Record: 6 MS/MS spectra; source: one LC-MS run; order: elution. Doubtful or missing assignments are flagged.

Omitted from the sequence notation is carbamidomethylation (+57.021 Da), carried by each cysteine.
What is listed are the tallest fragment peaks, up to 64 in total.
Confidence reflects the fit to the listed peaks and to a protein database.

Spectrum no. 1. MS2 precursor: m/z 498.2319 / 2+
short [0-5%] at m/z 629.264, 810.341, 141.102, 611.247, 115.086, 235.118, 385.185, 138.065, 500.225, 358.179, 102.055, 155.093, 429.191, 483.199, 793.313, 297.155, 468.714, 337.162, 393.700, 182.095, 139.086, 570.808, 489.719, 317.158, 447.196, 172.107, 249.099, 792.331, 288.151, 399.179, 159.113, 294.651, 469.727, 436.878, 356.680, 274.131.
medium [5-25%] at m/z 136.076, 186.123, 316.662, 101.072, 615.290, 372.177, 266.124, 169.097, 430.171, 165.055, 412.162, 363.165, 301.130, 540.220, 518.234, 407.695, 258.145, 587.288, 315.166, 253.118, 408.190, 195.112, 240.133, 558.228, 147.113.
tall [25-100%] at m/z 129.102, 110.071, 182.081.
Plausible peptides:
1) GKEYHQAY, 99%
Assigned peaks:
* 182.081 = y1
* 253.118 = y2
* 518.234 = y4
* 810.341 = y6
* 186.123 = b2
* 315.166 = b3
* 615.290 = b5
* 372.177 = b6++
* 407.695 = b7++
* 363.165 = y3-H2O
* 500.225 = y4-H2O
* 792.331 = y6-H2O
* 793.313 = y6-NH3
* 169.097 = b2-NH3
* 297.155 = b3-H2O
* 399.179 = b7-NH3++
* 489.719 = p-NH3++
* 337.162 = int HQA
* 412.162 = int EYH-H2O
* 430.171 = int EYH
* 558.228 = int EYHQ
* 101.072 = imm. Q
* 102.055 = imm. E
* 110.071 = imm. H
* 136.076 = imm. Y

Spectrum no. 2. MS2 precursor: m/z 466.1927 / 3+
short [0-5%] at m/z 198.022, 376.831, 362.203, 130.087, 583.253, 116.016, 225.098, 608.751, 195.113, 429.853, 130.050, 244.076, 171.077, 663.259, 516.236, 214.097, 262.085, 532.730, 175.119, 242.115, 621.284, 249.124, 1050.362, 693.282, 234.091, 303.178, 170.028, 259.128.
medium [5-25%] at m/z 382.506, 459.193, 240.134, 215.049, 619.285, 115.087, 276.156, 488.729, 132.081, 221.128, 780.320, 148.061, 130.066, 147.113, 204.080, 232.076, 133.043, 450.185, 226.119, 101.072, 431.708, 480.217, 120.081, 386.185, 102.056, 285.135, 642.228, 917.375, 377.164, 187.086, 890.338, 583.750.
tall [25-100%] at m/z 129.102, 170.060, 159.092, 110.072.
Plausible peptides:
1) ACTFHSCQQ[+0.9840]KE, 75%
2) ACTFHSCQ[+0.9840]QKE, 25%
Assigned peaks (first sequence):
* 148.061 = y1
* 276.156 = y2
* 693.282 = y5
* 780.320 = y6
* 917.375 = y7
* 459.193 = y7++
* 532.730 = y8++
* 583.253 = y9++
* 663.259 = y10++
* 232.076 = b2
* 130.050 = y1-H2O
* 259.128 = y2-NH3
* 130.066 = y2-NH3++
* 516.236 = y4-NH3
* 450.185 = y7-H2O++
* 204.080 = a2
* 386.185 = int TFH
* 101.072 = imm. Q
* 102.056 = imm. E
* 110.072 = imm. H
* 120.081 = imm. F
* 133.043 = imm. C(cam)
* 583.750 = y9++ M+1

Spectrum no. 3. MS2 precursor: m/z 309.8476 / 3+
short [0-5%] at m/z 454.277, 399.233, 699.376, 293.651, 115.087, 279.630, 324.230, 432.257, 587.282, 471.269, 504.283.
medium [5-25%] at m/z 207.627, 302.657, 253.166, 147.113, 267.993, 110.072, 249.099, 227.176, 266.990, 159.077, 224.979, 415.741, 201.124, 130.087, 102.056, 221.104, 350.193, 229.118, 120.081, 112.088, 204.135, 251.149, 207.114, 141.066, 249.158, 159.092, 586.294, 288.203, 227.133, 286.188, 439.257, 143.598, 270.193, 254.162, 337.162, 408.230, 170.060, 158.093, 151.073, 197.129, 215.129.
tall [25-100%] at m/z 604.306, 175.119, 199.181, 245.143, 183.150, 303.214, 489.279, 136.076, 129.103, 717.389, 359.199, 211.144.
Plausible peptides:
1) PLLDGEKR, 99%
Assigned peaks:
* 175.119 = y1
* 303.214 = y2
* 432.257 = y3
* 489.279 = y4
* 245.143 = y4++
* 604.306 = y5
* 302.657 = y5++
* 717.389 = y6
* 359.199 = y6++
* 415.741 = y7++
* 211.144 = b2
* 324.230 = b3
* 439.257 = b4
* 158.093 = y1-NH3
* 286.188 = y2-NH3
* 143.598 = y2-NH3++
* 207.627 = y3-H2O++
* 471.269 = y4-H2O
* 586.294 = y5-H2O
* 587.282 = y5-NH3
* 293.651 = y5-H2O++
* 699.376 = y6-H2O
* 350.193 = y6-H2O++
* 183.150 = a2
* 199.181 = int LL-CO
* 201.124 = int LD-CO
* 227.176 = int LL
* 229.118 = int LD
* 102.056 = imm. E
* 112.088 = imm. R-NH3

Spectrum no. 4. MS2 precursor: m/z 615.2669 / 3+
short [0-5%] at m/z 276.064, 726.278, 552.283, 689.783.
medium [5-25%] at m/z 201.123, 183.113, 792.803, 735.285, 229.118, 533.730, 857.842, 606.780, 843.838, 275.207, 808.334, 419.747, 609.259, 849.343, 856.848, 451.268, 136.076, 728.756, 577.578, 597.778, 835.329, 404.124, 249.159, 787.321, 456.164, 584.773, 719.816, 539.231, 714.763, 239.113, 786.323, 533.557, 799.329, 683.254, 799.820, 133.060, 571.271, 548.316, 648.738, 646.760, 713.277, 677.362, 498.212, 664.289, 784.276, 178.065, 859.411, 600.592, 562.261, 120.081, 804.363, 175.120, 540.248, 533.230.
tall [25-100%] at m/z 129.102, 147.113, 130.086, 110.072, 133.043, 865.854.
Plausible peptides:
1) IDCQDAPTVEECIKK with a calcium ion in place of two protons (+37.947 Da) (unlocalised), 90%
Assigned peaks:
* 147.113 = y1
* 275.207 = y2
* 548.316 = y4
* 677.362 = y5
* 571.271 = y9++
* 606.780 = y10++
* 664.289 = y11++
* 808.334 = y13++
* 539.231 = y13+++
* 865.854 = y14++
* 229.118 = b2
* 849.343 = b14++
* 129.102 = y1-H2O
* 130.086 = y1-NH3
* 562.261 = y9-H2O++
* 597.778 = y10-H2O++
* 719.816 = y12-NH3++
* 799.329 = y13-H2O++
* 799.820 = y13-NH3++
* 856.848 = y14-H2O++
* 201.123 = a2
* 609.259 = p-H2O+++
* 404.124 = int DCQ
* 133.043 = imm. C(cam)

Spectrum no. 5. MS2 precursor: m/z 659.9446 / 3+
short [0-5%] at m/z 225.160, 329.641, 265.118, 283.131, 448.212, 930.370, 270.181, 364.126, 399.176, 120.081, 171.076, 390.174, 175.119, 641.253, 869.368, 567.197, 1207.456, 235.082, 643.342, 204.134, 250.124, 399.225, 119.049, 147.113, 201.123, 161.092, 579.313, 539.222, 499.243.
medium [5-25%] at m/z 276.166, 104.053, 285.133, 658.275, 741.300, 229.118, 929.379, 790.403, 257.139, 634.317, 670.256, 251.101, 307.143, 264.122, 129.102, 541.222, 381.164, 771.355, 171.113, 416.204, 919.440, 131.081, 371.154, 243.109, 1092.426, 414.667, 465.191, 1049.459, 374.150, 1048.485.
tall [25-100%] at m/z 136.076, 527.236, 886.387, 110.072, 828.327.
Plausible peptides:
1) HFNQMLDYTSAEN[-17.0265]HCK, 70%
2) none of these, 30%
Assigned peaks:
* 147.113 = y1
* 307.143 = y2
* 541.222 = y4
* 670.256 = y5
* 741.300 = y6
* 371.154 = y6++
* 828.327 = y7
* 414.667 = y7++
* 929.379 = y8
* 465.191 = y8++
* 1092.426 = y9
* 1207.456 = y10
* 285.133 = b2
* 399.176 = b3
* 527.236 = b4
* 264.122 = b4++
* 658.275 = b5
* 329.641 = b5++
* 771.355 = b6
* 886.387 = b7
* 1049.459 = b8
* 129.102 = y1-H2O
* 381.164 = b3-H2O
* 641.253 = b5-NH3
* 869.368 = b7-NH3
* 257.139 = a2
* 499.243 = a4
* 201.123 = int LD-CO
* 229.118 = int LD
* 235.082 = int N[-17.0265]H
* 243.109 = int NQ
* 265.118 = int YT
* 364.126 = int EN[-17.0265]H
* 374.150 = int NQM
* 390.174 = int FNQ
* 104.053 = imm. M
* 110.072 = imm. H
* 120.081 = imm. F
* 136.076 = imm. Y

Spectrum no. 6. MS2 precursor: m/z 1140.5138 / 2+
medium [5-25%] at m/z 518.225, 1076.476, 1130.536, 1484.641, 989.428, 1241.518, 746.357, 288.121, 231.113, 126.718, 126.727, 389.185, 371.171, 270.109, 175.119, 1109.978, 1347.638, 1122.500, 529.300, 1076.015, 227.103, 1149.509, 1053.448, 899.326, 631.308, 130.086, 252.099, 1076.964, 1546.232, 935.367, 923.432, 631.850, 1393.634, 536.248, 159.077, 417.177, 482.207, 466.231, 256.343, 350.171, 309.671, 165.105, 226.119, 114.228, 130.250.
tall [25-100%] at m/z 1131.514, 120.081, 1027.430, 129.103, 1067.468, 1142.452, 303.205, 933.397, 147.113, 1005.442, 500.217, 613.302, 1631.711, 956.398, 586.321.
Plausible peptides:
1) EGTFTLFDKVDAGMCGPEGVK, carrying a sodium ion in place of a proton (+21.982 Da) at an undetermined site, 90%
Assigned peaks:
* 147.113 = y1
* 303.205 = y3
* 529.300 = y5
* 586.321 = y6
* 746.357 = y7
* 1005.442 = y10
* 1142.452 = y11
* 1241.518 = y12
* 1484.641 = y14
* 1631.711 = y15
* 923.432 = y17++
* 1076.015 = y20++
* 288.121 = b3
* 989.428 = b18++
* 1067.468 = b20++
* 129.103 = y1-H2O
* 130.086 = y1-NH3
* 270.109 = b3-H2O
* 417.177 = b4-H2O
* 518.225 = b5-H2O
* 631.308 = b6-H2O
* 159.077 = a2
* 1131.514 = p-H2O++
* 227.103 = int PE
* 350.171 = int TFT
* 120.081 = imm. F

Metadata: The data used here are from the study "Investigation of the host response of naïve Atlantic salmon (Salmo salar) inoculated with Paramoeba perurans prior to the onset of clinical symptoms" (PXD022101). The biological source of the sample is Salmo salar. Recorded for this sample: material: blood serum. The sample was digested using trypsin. Measured on Q Exactive (HCD).